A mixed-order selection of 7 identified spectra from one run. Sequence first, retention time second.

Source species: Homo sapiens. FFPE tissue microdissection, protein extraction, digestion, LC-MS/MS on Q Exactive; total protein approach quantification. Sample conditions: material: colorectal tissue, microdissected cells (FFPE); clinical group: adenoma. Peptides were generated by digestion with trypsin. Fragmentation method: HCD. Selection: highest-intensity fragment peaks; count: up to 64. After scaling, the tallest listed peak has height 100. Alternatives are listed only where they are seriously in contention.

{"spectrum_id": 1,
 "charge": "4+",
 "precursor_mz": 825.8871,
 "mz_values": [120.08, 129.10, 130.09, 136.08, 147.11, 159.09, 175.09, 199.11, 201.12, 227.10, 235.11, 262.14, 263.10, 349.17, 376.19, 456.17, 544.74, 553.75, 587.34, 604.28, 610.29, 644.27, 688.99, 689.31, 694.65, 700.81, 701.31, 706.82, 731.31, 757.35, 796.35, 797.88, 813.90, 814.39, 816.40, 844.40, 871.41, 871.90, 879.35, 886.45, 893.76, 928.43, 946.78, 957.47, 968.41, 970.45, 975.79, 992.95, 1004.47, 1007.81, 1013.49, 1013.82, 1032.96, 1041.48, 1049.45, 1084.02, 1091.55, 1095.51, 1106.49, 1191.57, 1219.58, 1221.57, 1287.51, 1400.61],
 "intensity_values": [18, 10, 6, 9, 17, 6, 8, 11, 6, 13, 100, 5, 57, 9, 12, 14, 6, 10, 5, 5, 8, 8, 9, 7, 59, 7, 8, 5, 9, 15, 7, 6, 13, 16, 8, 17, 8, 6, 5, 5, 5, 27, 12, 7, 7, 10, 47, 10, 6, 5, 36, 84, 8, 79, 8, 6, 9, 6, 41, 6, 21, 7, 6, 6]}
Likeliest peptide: DFLSC[+57.0215]RPTEIPENDILLC[+57.0215]ESRYNESDK
Confidence in the match: secure, 99%
Peak assignments:
| m/z | ion |
|---|---|
| 235.11 | a2 |
| 1013.82 | b25³⁺ |
| 1041.48 | y17²⁺ |
| 694.65 | y17³⁺ |
| 263.10 | b2 |
| 975.79 | y24³⁺ |
| 1106.49 | b9 |
| 1013.49 | y25³⁺ |
| 928.43 | y15²⁺ |
| 1219.58 | b10 |
| 120.08 | F immonium |
| 147.11 | y1 |
| 814.39 | y13²⁺ M+1 |
| 757.35 | y12²⁺ |
| 456.17 | int PEND |
| 813.90 | y13²⁺ |
| 227.10 | int PE |
| 946.78 | y23³⁺ |
| 376.19 | b3 |
| 199.11 | int PT |
| 992.95 | y16²⁺ |
| 129.10 | y1-H2O |
| 553.75 | b9²⁺ |
| 349.17 | y3 |
| 136.08 | Y immonium |
| 644.27 | y10²⁺ |
| 1032.96 | y17-NH3²⁺ |
| 610.29 | b10²⁺ |
| 701.31 | y11²⁺ M+1 |
| 175.09 | y3²⁺ |
| 871.41 | y14²⁺ |
| 700.81 | y11²⁺ |
| 1400.61 | y11 |
| 544.74 | b9-H2O²⁺ |
| 201.12 | int LS |
| 1287.51 | y10 |
| 130.09 | y1-NH3 |
| 262.14 | y2 |
Eluted at 170.2 min

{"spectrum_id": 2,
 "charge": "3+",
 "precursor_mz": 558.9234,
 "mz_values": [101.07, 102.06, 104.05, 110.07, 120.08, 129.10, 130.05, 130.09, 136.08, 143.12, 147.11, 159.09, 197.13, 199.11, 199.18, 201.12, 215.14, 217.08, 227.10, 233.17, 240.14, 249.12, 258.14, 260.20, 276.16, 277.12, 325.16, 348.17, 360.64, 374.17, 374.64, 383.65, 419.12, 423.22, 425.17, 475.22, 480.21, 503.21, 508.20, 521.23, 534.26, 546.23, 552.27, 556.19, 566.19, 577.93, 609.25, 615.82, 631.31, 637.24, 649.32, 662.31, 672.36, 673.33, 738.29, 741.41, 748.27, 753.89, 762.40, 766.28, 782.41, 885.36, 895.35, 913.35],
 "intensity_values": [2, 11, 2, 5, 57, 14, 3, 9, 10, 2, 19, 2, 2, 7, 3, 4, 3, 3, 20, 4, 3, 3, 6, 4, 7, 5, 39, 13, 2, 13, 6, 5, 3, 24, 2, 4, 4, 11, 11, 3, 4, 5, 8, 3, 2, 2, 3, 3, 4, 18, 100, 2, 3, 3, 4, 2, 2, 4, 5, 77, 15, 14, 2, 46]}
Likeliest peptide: [-17.0265]-QVHC[+57.0215]EEFIPEFEK
Confidence in the match: secure, 99%
Peak assignments:
| m/z | ion |
|---|---|
| 649.32 | y5 |
| 766.28 | b6 |
| 120.08 | F immonium |
| 913.35 | b7 |
| 325.16 | y5²⁺ |
| 423.22 | y3 |
| 227.10 | int PE |
| 147.11 | y1 |
| 637.24 | b5 |
| 129.10 | y1-H2O |
| 885.36 | a7 |
| 348.17 | b3 |
| 374.17 | int PEF |
| 503.21 | int PEFE |
| 508.20 | b4 |
| 102.06 | E immonium |
| 130.09 | y1-NH3 |
| 552.27 | y4 |
| 276.16 | y2 |
| 199.11 | int PE-CO |
| 374.64 | b6-H2O²⁺ |
| 258.14 | y2-H2O |
| 277.12 | int EF |
| 110.07 | H immonium |
| 762.40 | y6 |
| 383.65 | b6²⁺ |
| 738.29 | a6 |
| 480.21 | a4 |
| 631.31 | y5-H2O |
| 534.26 | y4-H2O |
| 249.12 | int EF-CO |
| 609.25 | a5 |
| 419.12 | int C[+57.0215]EE |
| 556.19 | int HC[+57.0215]EE |
| 895.35 | b7-H2O |
| 748.27 | b6-H2O |
| 566.19 | int C[+57.0215]EEF |
| 101.07 | Q immonium |
Eluted at 149.4 min

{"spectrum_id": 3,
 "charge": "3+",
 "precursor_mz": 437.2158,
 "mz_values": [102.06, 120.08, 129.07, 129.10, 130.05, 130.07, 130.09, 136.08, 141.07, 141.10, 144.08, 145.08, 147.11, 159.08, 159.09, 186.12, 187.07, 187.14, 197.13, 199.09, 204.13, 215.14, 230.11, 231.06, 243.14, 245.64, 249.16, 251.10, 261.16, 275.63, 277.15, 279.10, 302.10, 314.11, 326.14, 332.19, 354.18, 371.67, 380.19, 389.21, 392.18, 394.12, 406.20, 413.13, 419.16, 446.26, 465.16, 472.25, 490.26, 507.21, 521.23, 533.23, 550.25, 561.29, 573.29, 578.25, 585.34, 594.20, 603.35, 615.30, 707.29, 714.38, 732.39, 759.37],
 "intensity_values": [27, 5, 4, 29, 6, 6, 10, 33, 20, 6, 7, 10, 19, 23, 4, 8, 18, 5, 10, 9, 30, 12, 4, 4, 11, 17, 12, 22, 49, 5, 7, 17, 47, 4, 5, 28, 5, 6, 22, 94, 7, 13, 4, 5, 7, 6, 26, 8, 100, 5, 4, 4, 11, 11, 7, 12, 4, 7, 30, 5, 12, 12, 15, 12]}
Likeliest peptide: ADDYIEITGAGGK
Confidence in the match: secure, 99%
Peak assignments:
| m/z | ion |
|---|---|
| 490.26 | y6 |
| 389.21 | y5 |
| 261.16 | y3 |
| 302.10 | b3 |
| 136.08 | Y immonium |
| 603.35 | y7 |
| 204.13 | y2 |
| 129.10 | y1-H2O |
| 332.19 | y4 |
| 102.06 | E immonium |
| 465.16 | b4 |
| 159.08 | a2 |
| 251.10 | int DY-CO |
| 147.11 | y1 |
| 187.07 | b2 |
| 245.64 | y6²⁺ |
| 279.10 | int DY |
| 732.39 | y8 |
| 394.12 | int DDY |
| 707.29 | b6 |
| 578.25 | b5 |
| 215.14 | int IT |
| 714.38 | y8-H2O |
| 249.16 | int YI-CO |
| 243.14 | int IE |
| 550.25 | a5 |
| 197.13 | int IT-H2O |
| 130.09 | y1-NH3 |
| 186.12 | y2-H2O |
| 472.25 | y6-H2O |
| 392.18 | int DYI |
| 277.15 | int YI |
| 187.14 | int IT-CO |
| 507.21 | int DDYI |
| 406.20 | int YIE |
| 231.06 | int DD |
| 129.07 | int GA |
| 585.34 | y7-H2O |
| 230.11 | int TGA |
Eluted at 99.4 min

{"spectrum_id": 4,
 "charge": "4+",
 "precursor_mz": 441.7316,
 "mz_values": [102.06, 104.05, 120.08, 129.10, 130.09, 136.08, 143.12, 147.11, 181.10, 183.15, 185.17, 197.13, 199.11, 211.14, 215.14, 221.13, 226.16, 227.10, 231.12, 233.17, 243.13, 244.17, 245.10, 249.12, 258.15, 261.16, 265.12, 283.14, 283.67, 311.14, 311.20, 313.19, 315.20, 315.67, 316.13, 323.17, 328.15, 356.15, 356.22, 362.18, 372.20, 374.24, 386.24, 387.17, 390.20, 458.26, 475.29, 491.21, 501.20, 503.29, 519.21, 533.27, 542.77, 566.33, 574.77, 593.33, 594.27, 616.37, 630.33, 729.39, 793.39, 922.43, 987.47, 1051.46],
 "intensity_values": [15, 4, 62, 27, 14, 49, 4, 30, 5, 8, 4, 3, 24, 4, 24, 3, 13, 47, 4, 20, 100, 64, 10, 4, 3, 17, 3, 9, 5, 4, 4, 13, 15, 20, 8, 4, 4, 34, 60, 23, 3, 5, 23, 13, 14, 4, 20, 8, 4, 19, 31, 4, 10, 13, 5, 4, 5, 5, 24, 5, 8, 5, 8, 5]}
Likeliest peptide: LELFLPEEYPM[+15.9949]AAPK
Confidence in the match: secure, 99%
Peak assignments:
| m/z | ion |
|---|---|
| 243.13 | b2 |
| 244.17 | y2 |
| 120.08 | F immonium |
| 356.22 | b3 |
| 136.08 | Y immonium |
| 227.10 | int PE |
| 356.15 | int PEE |
| 519.21 | int PEEY |
| 147.11 | y1 |
| 129.10 | y1-H2O |
| 215.14 | a2 |
| 199.11 | int PE-CO |
| 630.33 | y6 |
| 386.24 | y4 |
| 475.29 | a4 |
| 315.67 | y6²⁺ |
| 233.17 | int LF-CO |
| 503.29 | b4 |
| 261.16 | int LF |
| 315.20 | y3 |
| 102.06 | E immonium |
| 390.20 | int ELF |
| 130.09 | y1-NH3 |
| 387.17 | int PM[+15.9949]AA |
| 566.33 | y6-CH4SO |
| 226.16 | y2-H2O |
| 245.10 | int PM[+15.9949] |
| 542.77 | y10-CH4SO²⁺ |
| 316.13 | int PM[+15.9949]A |
| 793.39 | y7 |
| 183.15 | int LP-CO |
| 574.77 | y10²⁺ |
| 283.67 | y6-CH4SO²⁺ |
| 922.43 | y8 |
| 374.24 | int LFL |
| 729.39 | y7-CH4SO |
| 616.37 | b5 |
| 211.14 | int LP |
| 104.05 | M immonium |
| 533.27 | y5 |
| 372.20 | int ELF-H2O |
Eluted at 176.0 min

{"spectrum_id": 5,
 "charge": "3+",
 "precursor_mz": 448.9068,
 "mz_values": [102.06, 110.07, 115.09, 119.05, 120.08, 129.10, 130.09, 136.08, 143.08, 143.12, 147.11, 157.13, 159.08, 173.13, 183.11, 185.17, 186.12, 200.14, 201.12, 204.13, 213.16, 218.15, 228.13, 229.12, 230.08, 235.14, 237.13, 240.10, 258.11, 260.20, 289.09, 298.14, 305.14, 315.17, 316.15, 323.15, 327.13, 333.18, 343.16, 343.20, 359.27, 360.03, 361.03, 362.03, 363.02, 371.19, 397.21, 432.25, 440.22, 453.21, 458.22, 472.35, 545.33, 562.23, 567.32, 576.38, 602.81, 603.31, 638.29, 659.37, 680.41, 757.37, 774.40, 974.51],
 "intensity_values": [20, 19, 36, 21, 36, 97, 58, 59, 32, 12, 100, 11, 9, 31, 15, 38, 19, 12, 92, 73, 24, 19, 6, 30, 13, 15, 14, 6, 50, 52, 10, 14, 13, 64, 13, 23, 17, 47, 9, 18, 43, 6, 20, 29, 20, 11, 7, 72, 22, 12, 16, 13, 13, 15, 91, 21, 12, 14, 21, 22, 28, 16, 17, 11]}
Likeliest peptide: AADISLDNLVEGK
Confidence in the match: secure, 99%
Peak assignments:
| m/z | ion |
|---|---|
| 147.11 | y1 |
| 129.10 | y1-H2O |
| 204.13 | y2 |
| 432.25 | y4 |
| 315.17 | y3-H2O |
| 130.09 | y1-NH3 |
| 258.11 | b3 |
| 333.18 | y3 |
| 115.09 | a2 |
| 143.08 | b2 |
| 659.37 | y6 |
| 440.22 | b5-H2O |
| 102.06 | E immonium |
| 186.12 | y2-H2O |
| 343.20 | a4 |
| 774.40 | y7 |
| 458.22 | b5 |
| 757.37 | y7-NH3 |
| 316.15 | y3-NH3 |
| 545.33 | y5 |
| 371.19 | b4 |
| 343.16 | int LDN |
| 240.10 | b3-H2O |
Eluted at 142.9 min

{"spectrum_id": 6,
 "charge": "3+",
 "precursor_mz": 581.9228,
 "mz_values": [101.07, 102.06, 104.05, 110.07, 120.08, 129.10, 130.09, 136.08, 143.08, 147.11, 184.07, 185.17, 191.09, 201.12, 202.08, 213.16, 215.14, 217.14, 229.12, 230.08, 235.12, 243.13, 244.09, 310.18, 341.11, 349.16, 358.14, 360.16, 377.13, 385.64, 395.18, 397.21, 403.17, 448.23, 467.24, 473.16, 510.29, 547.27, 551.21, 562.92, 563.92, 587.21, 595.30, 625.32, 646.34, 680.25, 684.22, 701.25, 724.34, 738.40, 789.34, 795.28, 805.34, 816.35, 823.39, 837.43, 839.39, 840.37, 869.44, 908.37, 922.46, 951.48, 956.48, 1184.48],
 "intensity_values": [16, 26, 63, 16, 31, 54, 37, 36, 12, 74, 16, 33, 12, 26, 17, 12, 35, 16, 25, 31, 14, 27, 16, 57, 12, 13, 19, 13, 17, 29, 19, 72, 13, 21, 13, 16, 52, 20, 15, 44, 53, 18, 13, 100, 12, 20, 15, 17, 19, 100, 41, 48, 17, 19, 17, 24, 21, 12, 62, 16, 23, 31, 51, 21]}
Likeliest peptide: NDQDNNSSMIDISYK
Confidence in the match: secure, 99%
Peak assignments:
| m/z | ion |
|---|---|
| 738.40 | y6 |
| 625.32 | y5 |
| 147.11 | y1 |
| 397.21 | y3 |
| 104.05 | M immonium |
| 869.44 | y7 |
| 310.18 | y2 |
| 129.10 | y1-H2O |
| 510.29 | y4 |
| 956.48 | y8 |
| 130.09 | y1-NH3 |
| 136.08 | Y immonium |
| 230.08 | b2 |
| 201.12 | int IS |
| 229.12 | int ID |
| 358.14 | b3 |
| 587.21 | b5 |
| 202.08 | a2 |
| 701.25 | b6 |
| 244.09 | int DQ |
| 101.07 | Q immonium |
| 473.16 | b4 |
| 684.22 | b6-NH3 |
| 360.16 | int MID |
| 341.11 | b3-NH3 |
Eluted at 107.5 min

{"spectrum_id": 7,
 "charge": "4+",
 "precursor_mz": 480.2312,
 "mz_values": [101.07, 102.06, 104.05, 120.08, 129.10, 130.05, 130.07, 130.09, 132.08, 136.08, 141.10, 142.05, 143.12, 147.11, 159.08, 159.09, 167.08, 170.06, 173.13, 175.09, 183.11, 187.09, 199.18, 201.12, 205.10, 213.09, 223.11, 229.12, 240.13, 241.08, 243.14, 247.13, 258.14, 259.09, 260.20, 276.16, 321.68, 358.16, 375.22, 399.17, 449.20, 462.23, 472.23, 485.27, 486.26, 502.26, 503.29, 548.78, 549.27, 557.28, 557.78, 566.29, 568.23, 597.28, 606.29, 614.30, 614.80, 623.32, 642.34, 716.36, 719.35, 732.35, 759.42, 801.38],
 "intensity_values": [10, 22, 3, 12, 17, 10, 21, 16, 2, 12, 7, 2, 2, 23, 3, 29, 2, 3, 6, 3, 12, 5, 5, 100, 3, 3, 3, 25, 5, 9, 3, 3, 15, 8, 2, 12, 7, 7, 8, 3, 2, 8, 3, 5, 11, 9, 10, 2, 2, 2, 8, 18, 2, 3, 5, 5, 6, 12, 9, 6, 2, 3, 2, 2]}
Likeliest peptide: DLEEWNQRQSEQVEK
Confidence in the match: secure, 99%
Peak assignments:
| m/z | ion |
|---|---|
| 201.12 | a2 |
| 159.09 | W immonium |
| 229.12 | b2 |
| 147.11 | y1 |
| 102.06 | E immonium |
| 130.07 | y2-NH3²⁺ |
| 566.29 | y9²⁺ |
| 129.10 | y1-H2O |
| 130.09 | y1-NH3 |
| 258.14 | y2-H2O |
| 623.32 | y10²⁺ |
| 276.16 | y2 |
| 486.26 | y4-NH3 |
| 101.07 | Q immonium |
| 503.29 | y4 |
| 502.26 | y8²⁺ |
| 241.08 | int EE-H2O |
| 557.78 | y9-NH3²⁺ |
| 375.22 | y3 |
| 259.09 | int EE |
| 358.16 | b3 |
| 614.80 | y10-NH3²⁺ |
| 716.36 | y11²⁺ |
| 614.30 | y10-H2O²⁺ |
| 485.27 | y4-H2O |
| 243.14 | y4-H2O²⁺ |
| 719.35 | y6 |
| 557.28 | y9-H2O²⁺ |
Eluted at 84.0 min